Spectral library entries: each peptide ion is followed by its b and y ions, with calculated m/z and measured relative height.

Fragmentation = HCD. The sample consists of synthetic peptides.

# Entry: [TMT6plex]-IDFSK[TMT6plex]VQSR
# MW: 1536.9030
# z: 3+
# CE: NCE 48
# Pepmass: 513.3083
#Peak m/z	I	Annotation
175.12	739	y_1
262.15	190	y_2
343.25	300	b_1
390.21	130	y_3
458.28	999	b_2
467.29	40	y_6²⁺
489.28	140	y_4
525.32	440	b_5²⁺
540.82	160	y_7²⁺
574.86	60	b_6²⁺
598.34	70	y_8²⁺
605.35	190	b_3
638.89	20	b_7²⁺
682.40	50	b_8²⁺
1080.64	20	y_7
1195.66	20	y_8

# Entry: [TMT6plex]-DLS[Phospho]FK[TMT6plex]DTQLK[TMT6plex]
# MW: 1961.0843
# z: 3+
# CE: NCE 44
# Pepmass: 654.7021
#Peak m/z	I	Annotation
345.20	999	b_1
376.28	819	y_1
458.28	190	b_2
489.36	310	y_2
617.42	90	y_3
669.41	50	y_7²⁺
718.47	260	y_4
833.49	100	y_5

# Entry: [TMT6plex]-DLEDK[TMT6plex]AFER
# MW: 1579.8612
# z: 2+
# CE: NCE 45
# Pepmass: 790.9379
#Peak m/z	I	Annotation
175.12	899	y_1
304.16	90	y_2
345.20	999	b_1
440.27	120	y_5²⁺
451.23	110	y_3
458.28	220	b_2
497.78	40	y_6²⁺
522.27	160	y_4
530.31	70	b_5²⁺
565.83	40	b_6²⁺
587.32	290	b_3
618.84	70	y_8²⁺
639.36	20	b_7²⁺
702.35	789	b_4
703.88	20	b_8²⁺
879.52	500	y_5
994.55	100	y_6
1059.61	40	b_5
1123.59	60	y_7
1130.65	20	b_6
1236.68	190	y_8

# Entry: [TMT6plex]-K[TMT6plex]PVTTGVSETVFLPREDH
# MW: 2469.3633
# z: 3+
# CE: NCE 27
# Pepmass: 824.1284
#Peak m/z	I	Annotation
156.08	596	y_1
294.22	269	b_1²⁺
392.28	77	b_3²⁺
442.80	154	b_4²⁺
457.23	134	y_7²⁺
493.33	231	b_5²⁺
521.84	634	b_6²⁺
571.37	922	b_7²⁺
587.43	250	b_1
614.89	442	b_8²⁺
653.30	692	y_5
679.41	807	b_9²⁺
729.93	999	b_10²⁺
766.38	269	y_6
779.47	826	b_11²⁺
853.00	500	b_12²⁺
909.54	327	b_13²⁺
913.45	692	y_7
985.64	96	b_5
1012.52	269	y_8
1113.57	250	y_9
1141.73	134	b_7
1242.61	154	y_10
1329.64	327	y_11

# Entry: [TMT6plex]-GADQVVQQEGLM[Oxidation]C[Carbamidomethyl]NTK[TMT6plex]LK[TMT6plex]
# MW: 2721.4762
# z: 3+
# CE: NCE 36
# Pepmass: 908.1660
#Peak m/z	I	Annotation
287.19	85	b_1
358.23	119	b_2
376.28	440	y_1
423.81	102	y_3²⁺
473.26	999	b_3
474.34	85	y_4²⁺
489.36	220	y_2
531.36	119	y_5²⁺
601.31	626	b_4
611.37	169	y_6²⁺
684.89	51	y_7²⁺
700.38	847	b_5
741.43	17	y_8²⁺
769.94	85	y_9²⁺
799.45	762	b_6
834.46	51	y_10²⁺
846.62	135	y_3
898.49	34	y_11²⁺
927.51	406	b_7
947.67	119	y_4
962.52	51	y_12²⁺
1012.06	51	y_13²⁺
1055.57	169	b_8
1061.71	119	y_5
1117.57	34	b_16²⁺
1125.62	34	y_15²⁺
1184.61	186	b_9
1221.74	169	y_6
1241.63	152	b_10
1354.72	85	b_11
1368.77	34	y_7
1538.88	34	y_9
1667.92	17	y_10

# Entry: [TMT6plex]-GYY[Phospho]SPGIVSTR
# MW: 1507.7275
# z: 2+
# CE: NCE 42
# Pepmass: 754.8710
#Peak m/z	I	Annotation
175.12	999	y_1
276.17	270	y_2
287.19	569	b_1
363.20	430	y_3
450.26	470	b_2
462.27	300	y_4
575.35	100	y_5
632.37	80	y_6
693.28	280	b_3
729.43	450	y_7
780.32	639	b_4
816.46	190	y_8
877.37	20	b_5
934.39	699	b_6
1047.47	220	b_7
1059.49	70	y_9
1146.54	40	b_8
1222.55	50	y_10

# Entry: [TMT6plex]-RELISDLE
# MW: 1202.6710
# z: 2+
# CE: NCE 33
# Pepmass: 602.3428
#Peak m/z	I	Annotation
148.06	50	y_1
261.14	40	y_2
371.24	30	b_4²⁺
386.27	10	b_1
414.76	20	b_5²⁺
472.27	999	b_6²⁺
515.31	20	b_2
528.82	140	b_7²⁺
628.40	10	b_3
741.48	10	b_4
943.54	50	b_6

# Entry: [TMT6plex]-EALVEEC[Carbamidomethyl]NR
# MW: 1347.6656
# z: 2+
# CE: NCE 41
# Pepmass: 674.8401
#Peak m/z	I	Annotation
175.12	500	y_1
289.16	120	y_2
359.21	609	b_1
430.25	689	b_2
449.19	370	y_3
543.33	999	b_3
578.24	370	y_4
642.40	619	b_4
707.28	150	y_5
771.45	509	b_5
806.35	190	y_6
900.49	240	b_6
919.43	170	y_7
990.47	410	y_8
1060.52	40	b_7

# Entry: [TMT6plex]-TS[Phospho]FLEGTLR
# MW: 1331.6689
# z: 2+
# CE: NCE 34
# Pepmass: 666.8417
#Peak m/z	I	Annotation
175.12	999	y_1
288.20	150	y_2
331.22	290	b_1
389.25	60	y_3
446.27	749	y_4
498.22	130	b_2
575.31	200	y_5
688.40	150	y_6
758.37	90	b_4
835.47	460	y_7
887.41	180	b_5

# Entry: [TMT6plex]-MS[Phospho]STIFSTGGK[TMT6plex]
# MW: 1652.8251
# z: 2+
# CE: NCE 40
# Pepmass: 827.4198
#Peak m/z	I	Annotation
361.21	589	b_1
376.28	999	y_1
433.30	270	y_2
490.32	490	y_3
591.37	430	y_4
678.40	629	y_5
825.47	559	y_6
938.55	170	y_7
1039.60	120	y_8
1126.63	90	y_9

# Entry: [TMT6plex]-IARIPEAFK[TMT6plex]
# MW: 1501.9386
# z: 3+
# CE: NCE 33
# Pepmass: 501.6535
#Peak m/z	I	Annotation
262.18	30	y_2²⁺
285.70	599	b_3²⁺
297.69	10	y_3²⁺
342.24	90	b_4²⁺
343.25	110	b_1
376.28	999	y_1
390.77	20	b_5²⁺
410.74	300	y_5²⁺
414.29	60	b_2
455.29	420	b_6²⁺
467.28	50	y_6²⁺
490.81	90	b_7²⁺
523.34	360	y_2
545.33	30	y_7²⁺
564.34	80	b_8²⁺
570.39	30	b_3
580.85	150	y_8²⁺
723.42	100	y_4
820.48	220	y_5
933.56	40	y_6
980.61	10	b_7

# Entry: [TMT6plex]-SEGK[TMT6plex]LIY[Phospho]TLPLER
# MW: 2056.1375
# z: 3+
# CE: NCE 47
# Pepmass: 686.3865
#Peak m/z	I	Annotation
175.12	999	y_1
304.16	150	y_2
317.20	170	b_1
430.77	270	b_4²⁺
446.24	190	b_2
487.31	450	b_5²⁺
503.27	80	b_3
514.30	410	y_4
543.85	390	b_6²⁺
627.38	90	y_5
665.36	190	b_7²⁺
715.89	130	b_8²⁺
728.43	80	y_6
860.52	40	b_4
971.46	50	y_7
973.61	30	b_5
1084.54	40	y_8
1197.63	30	y_9

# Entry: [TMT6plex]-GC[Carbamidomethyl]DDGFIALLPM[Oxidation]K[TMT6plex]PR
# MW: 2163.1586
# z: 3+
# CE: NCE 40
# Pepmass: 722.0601
#Peak m/z	I	Annotation
175.12	70	y_1
272.17	130	y_2
287.19	40	b_1
315.22	20	y_3²⁺
437.26	30	y_5²⁺
447.22	60	b_2
562.25	170	b_3
629.43	40	y_3
677.28	280	b_4
734.30	639	b_5
859.48	10	y_13²⁺
873.52	90	y_5
881.37	999	b_6
986.60	10	y_6
994.45	240	b_7
1065.49	390	b_8
1099.69	10	y_7
1170.72	10	y_8
1178.57	110	b_9
1291.66	50	b_10